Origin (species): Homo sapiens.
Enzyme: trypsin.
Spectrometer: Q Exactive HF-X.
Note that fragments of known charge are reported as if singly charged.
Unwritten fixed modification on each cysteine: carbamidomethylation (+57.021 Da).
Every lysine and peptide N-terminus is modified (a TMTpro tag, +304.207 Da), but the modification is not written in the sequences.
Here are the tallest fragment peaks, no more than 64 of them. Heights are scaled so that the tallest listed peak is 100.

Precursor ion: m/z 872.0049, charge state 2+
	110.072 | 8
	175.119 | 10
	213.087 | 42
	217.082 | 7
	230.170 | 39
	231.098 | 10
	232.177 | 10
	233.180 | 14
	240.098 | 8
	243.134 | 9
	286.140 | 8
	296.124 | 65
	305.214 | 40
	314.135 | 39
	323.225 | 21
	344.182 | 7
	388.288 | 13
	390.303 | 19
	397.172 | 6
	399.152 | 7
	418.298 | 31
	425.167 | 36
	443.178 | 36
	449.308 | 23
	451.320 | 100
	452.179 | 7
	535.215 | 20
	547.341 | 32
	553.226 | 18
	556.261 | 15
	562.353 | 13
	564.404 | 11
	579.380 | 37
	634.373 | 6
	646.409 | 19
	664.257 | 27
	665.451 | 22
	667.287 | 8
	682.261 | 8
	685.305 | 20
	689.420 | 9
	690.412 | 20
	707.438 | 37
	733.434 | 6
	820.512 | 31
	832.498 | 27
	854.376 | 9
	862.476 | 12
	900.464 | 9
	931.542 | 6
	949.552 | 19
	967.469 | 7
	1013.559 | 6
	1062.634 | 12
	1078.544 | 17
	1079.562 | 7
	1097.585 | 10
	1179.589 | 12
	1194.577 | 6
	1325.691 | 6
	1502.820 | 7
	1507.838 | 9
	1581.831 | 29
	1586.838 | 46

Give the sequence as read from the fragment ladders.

With a charge of 2+, the precursor at m/z 872.0049 amounts to 1741.995 Da as a neutral molecule.

y series, read from the C-terminus, beginning at water plus a proton (19.018):
y1 451.320: +432.302 = K(+304.21)
y2 564.404: +113.084 = L/I
y3 665.451: +101.047 = T
y? 1097.585: +432.134 = a stretch that the mass alone does not identify
y? 1325.691: +228.106 = a gap that may be D + L/I, or E + V, or M + P (this step gives no order)
Step from the last y ion to MH+: 417.31 = L/I with the terminal +304.21

The b series goes from the N-terminus, and its starting value is a proton (1.007):
b1 418.298: +417.291 = L/I with the terminal +304.21
b2 547.341: +129.043 = E
b3 646.409: +99.068 = V
b4 733.434: +87.025 = S
b5 862.476: +129.042 = E
b7 1078.544: +216.068 = a gap that may be D + T, or E + S (this step gives no order)
b8 1179.589: +101.045 = T
Final b -> MH+ less water: 545.40 = a gap that may be K(+304.21) + L/I (this step gives no order)

So far the sequence reads LEVSE[216.068 Da]TLK, with masses in place of the unread parts. Mass does not tell L from I, so L stands for either.

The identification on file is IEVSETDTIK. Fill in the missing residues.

216.068: TD, 216.075 by calculation
The whole peptide comes to 1741.996 Da, against 1741.995 measured.

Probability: 0.99
Ions assigned: whole tag at 305.214 | a_1 at 390.303 | b_1 at 418.298 | y_1 at 451.320 | b_2 at 547.341 | y_2 at 564.404 | b_3 at 646.409 | y_3 at 665.451 | b_4 at 733.434 | b_5 at 862.476 | b_7 at 1078.544 | y_7 at 1097.585 | b_8 at 1179.589 | y_9 at 1325.691